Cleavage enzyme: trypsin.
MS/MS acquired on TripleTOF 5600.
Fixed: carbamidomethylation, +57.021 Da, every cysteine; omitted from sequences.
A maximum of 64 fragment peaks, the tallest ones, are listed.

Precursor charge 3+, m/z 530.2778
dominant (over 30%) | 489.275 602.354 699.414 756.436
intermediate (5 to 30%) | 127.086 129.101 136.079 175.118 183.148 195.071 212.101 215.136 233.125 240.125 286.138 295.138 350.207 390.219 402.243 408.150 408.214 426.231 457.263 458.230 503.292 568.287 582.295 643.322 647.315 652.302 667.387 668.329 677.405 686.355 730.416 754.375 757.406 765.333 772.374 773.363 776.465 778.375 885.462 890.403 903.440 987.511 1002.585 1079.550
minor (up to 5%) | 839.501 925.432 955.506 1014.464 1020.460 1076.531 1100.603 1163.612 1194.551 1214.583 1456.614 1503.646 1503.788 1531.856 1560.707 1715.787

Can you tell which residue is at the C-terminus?
R = arginine.

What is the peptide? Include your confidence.
1. NPTIPYM(ox)GPISGGLR - almost certain

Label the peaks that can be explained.
175.118 y1; 402.243 y4; 489.275 y5; 602.354 y6; 699.414 y7; 350.207 y7^2+; 756.436 y8; 582.295 y11^2+; 212.101 b2; 426.231 b4; 686.355 b6; 890.403 b8; 885.462 y9-H2O; 295.138 b3-H2O; 408.214 b4-H2O; 668.329 b6-H2O; 215.136 int(TI)

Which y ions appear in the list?
y1, y4, y5, y6, y7, y8 and y11.

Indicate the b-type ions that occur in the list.
b2, b4, b6 and b8.